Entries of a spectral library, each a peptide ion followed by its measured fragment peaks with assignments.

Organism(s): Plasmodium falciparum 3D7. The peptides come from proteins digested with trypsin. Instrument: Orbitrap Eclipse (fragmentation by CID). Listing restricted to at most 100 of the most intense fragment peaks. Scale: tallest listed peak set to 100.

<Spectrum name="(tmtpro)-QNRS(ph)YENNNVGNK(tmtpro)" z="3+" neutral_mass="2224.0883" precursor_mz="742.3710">
<mz>305.215 352.212 386.723 388.288 433.274 435.712 451.321 468.255 532.777 547.317 565.364 581.766 589.798 604.374 605.359 621.383 622.385 638.304 638.788 646.820 661.395 686.812 689.373 689.844 693.397 694.375 694.705 694.835 695.328 695.819 696.310 698.033 698.363 700.380 715.716 720.446 721.454 723.335 725.018 727.072 727.365 730.365 730.693 730.866 731.022 739.378 744.863 752.830 753.375 762.381 772.440 773.374 779.854 781.887 788.366 790.901 793.852 802.364 818.471 830.395 830.883 835.497 838.908 839.404 847.918 879.884 887.897 888.396 896.915 911.960 940.970 947.979 949.546 949.983 966.474 968.478 974.488 974.986 976.989 977.490 983.000 983.498 986.002 989.479 997.491 998.486 999.498 1023.477 1023.976 1026.479 1031.988 1032.486 1032.985 1046.559 1063.583 1064.573 1162.526 1192.626 1355.689 1505.729</mz>
<i>5 4 9 9 6 4 15 7 10 3 14 12 6 4 5 4 100 4 9 12 3 3 5 5 3 2 8 4 19 16 4 18 43 2 55 3 22 5 4 3 3 3 16 5 30 5 7 11 34 4 4 3 4 8 10 3 7 36 3 6 9 11 9 18 8 3 6 9 4 3 3 5 5 7 3 4 12 24 20 28 17 46 58 2 3 4 5 3 6 6 4 7 11 4 14 5 2 3 5 2</i>
<assignment>"whole tag" "b3++" "b4-H3PO4++" "" "b1" "b4++" "y1" "b5-H3PO4++" "b6-H3PO4++" "b2" "y2" "b6++" "b7-H3PO4++" "y3-H2O" "y3-NH3" "" "y3" "" "b7++" "b8-H3PO4++" "" "" "" "" "" "" "" "" "" "" "" "" "" "" "" "" "y4" "" "" "" "" "" "" "" "" "" "" "b9++" "b10-H3PO4++" "" "b4-H3PO4" "" "" "b11-H3PO4++" "" "" "b10-NH3++" "b10++" "y5-NH3" "" "b11++" "y5" "b12-H3PO4++" "" "" "" "b12++" "b12++ isotope" "y12++" "" "" "" "y6" "" "" "" "" "" "" "" "" "" "" "" "" "" "" "" "" "" "" "" "" "y7-NH3" "y7" "" "b6" "y8" "y9" ""</assignment>
</Spectrum>
Posterior probability: 99%

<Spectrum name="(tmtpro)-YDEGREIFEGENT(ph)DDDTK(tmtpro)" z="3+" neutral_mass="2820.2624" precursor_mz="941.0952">
<mz>451.321 468.279 552.369 564.405 583.306 649.384 657.837 658.341 667.396 679.432 712.349 722.358 722.860 751.369 764.412 772.728 782.423 793.476 815.392 815.892 864.157 872.415 872.913 876.455 888.098 888.667 892.454 893.765 896.767 897.446 913.930 914.432 915.252 916.925 918.066 918.259 918.458 918.654 918.854 921.666 921.865 922.065 922.263 923.385 925.676 962.940 971.445 971.945 978.458 980.480 980.952 982.221 982.468 1006.976 1007.214 1011.225 1011.473 1020.440 1020.935 1028.958 1029.458 1035.475 1035.720 1038.468 1039.493 1039.746 1055.972 1062.499 1063.738 1063.989 1064.240 1068.032 1071.001 1071.504 1077.953 1078.452 1086.470 1086.973 1094.530 1095.979 1111.488 1120.493 1128.496 1135.459 1135.961 1137.512 1210.553 1228.240 1246.570 1248.073 1264.569 1273.080 1273.578 1280.593 1281.591 1282.087 1297.071 1331.074 1378.572 1443.709</mz>
<i>48 7 73 23 73 8 9 12 50 12 27 44 66 10 7 9 53 8 25 41 7 14 27 8 10 15 15 8 17 42 37 77 10 12 7 22 24 25 9 70 92 100 57 17 9 8 27 62 14 14 8 7 11 41 22 17 13 18 31 19 55 8 15 12 20 17 14 22 11 23 16 10 20 45 20 42 22 74 15 7 24 19 7 13 50 7 9 10 12 15 11 13 27 16 34 60 8 13 17 10</i>
<assignment>"y1" "b1" "y2" "" "b2" "y3-H2O" "b8++" "b8++ isotope" "y3" "" "b3" "b9++" "b9++ isotope" "" "y4-H2O" "" "y4" "" "b11++" "b11++ isotope" "" "b12++" "b12++ isotope" "" "" "" "" "" "" "y5" "b13-H3PO4++" "b13-H3PO4++ isotope" "" "" "" "" "" "" "" "" "" "" "" "" "" "" "b14-H3PO4++" "b14-H3PO4++ isotope" "" "y6-H3PO4" "" "" "" "" "" "" "" "b14++" "b14++ isotope" "b15-H3PO4++" "" "" "" "" "" "" "" "" "" "" "" "" "y16-H3PO4++" "y16-H3PO4++ isotope" "b15++" "b15++ isotope" "b16-H3PO4++" "" "y7-H3PO4" "" "y16-NH3++" "" "" "b16++" "" "" "" "" "" "" "" "" "" "y9-H3PO4" "" "" "" "" "y9" "b9"</assignment>
</Spectrum>
Posterior probability: 99%

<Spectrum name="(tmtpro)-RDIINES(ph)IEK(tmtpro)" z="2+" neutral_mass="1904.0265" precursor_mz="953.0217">
<mz>305.215 388.289 451.321 461.316 516.311 562.354 576.344 580.364 679.380 689.426 693.448 762.470 774.517 790.455 802.513 808.143 816.458 818.462 855.480 860.447 873.518 874.516 875.926 881.533 883.523 886.526 887.017 888.136 888.473 890.537 891.511 895.530 913.540 914.803 915.133 915.463 916.556 917.556 920.805 921.136 921.463 921.931 924.427 925.157 929.217 929.438 936.005 937.685 937.945 988.543 1005.555 1006.559 1017.610 1018.607 1045.600 1046.601 1062.623 1063.621 1103.526 1104.537 1114.618 1115.622 1118.641 1119.645 1217.618 1227.699 1228.705 1231.725 1232.727 1246.710 1329.732 1330.713 1340.723 1347.759 1356.746 1357.750 1374.764 1375.761 1391.783 1392.785 1445.738 1455.728 1503.851 1575.887 1578.901 1629.900 1634.918 1645.933 1646.928 1650.935 1652.944 1660.910 1674.921 1675.916 1676.914 1677.922 1678.929 1680.940 1744.908 1750.923</mz>
<i>7 23 37 12 4 6 38 17 6 10 18 29 5 4 19 4 5 4 5 10 5 31 5 11 16 7 21 6 8 100 10 78 43 8 8 8 10 17 24 39 7 4 6 5 8 18 4 8 8 4 7 16 5 8 27 41 5 6 6 7 11 19 5 8 6 7 20 8 29 5 17 23 6 14 7 44 15 42 11 37 7 25 9 8 13 12 11 25 49 41 66 4 6 8 9 11 13 8 5 6</i>
<assignment>"whole tag" "" "y1" "b1" "" "y2-H2O" "b2" "y2" "" "b3" "y3" "y4-H3PO4" "a4" "" "b4" "" "" "" "" "y4" "" "" "" "" "" "" "" "" "" "" "y5-H3PO4" "" "" "" "" "" "b5" "" "" "" "" "" "" "" "" "" "" "" "" "" "y6-H3PO4" "" "a6" "" "b6" "" "" "" "y6" "y6 isotope" "b7-H3PO4" "" "y7-H3PO4" "" "" "b8-H3PO4" "" "y8-H3PO4" "" "" "" "" "" "" "b9-H3PO4" "" "" "" "" "" "" "" "" "" "" "" "" "" "" "" "" "" "" "" "" "" "" "" "" ""</assignment>
</Spectrum>
Posterior probability: 99%